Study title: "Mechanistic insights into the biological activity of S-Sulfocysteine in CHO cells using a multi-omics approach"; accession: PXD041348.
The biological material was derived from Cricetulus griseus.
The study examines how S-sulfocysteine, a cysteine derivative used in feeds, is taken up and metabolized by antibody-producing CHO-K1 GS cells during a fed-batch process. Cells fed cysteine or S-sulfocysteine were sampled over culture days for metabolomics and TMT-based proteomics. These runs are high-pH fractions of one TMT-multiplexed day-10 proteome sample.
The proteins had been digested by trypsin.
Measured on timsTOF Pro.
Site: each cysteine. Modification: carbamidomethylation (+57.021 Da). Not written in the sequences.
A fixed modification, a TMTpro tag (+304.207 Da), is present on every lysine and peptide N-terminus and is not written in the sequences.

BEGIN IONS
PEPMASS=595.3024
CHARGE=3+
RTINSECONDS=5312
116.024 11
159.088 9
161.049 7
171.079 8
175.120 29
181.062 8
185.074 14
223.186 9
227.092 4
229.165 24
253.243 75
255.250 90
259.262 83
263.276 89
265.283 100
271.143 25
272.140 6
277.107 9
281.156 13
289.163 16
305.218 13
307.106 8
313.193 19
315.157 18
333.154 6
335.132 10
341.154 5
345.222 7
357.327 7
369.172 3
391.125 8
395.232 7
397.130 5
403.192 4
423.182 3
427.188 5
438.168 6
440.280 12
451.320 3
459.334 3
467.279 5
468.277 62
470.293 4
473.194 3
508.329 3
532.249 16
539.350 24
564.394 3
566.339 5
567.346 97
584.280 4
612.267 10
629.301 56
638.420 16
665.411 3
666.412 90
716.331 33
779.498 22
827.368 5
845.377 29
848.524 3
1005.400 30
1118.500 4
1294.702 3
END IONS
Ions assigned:
* 175.120 = y1 +R
* 289.163 = y2 +N
* 532.249 = y4 +QD
* 629.301 = y5 +P
* 315.157 = y5^2+
* 716.331 = y6 +S
* 845.377 = y7 +E
* 1005.400 = y8 +C
* 1118.500 = y9 +L
* 468.277 = b1 +Y
* 567.346 = b2 +V
* 666.412 = b3 +V
* 779.498 = b4 +L
* 272.140 = y2-17
* 612.267 = y5-17
* 827.368 = y7-18
* 440.280 = a1
* 539.350 = a2
* 638.420 = a3
Candidates:
* YVVLCESPQDNR (0.99)
PTMs: only the fixed ones
Formula: C70[13C]7H123N19[15N]2O25S
Calculated monoisotopic mass: 1782.8895 Da
Precursor mass error: -2.3 ppm
Bonds covered: 10 of 11
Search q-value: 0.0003
Organism: Cricetulus griseus
Observed mass: 1782.885 Da
Stretches of unproven order: Q9-D10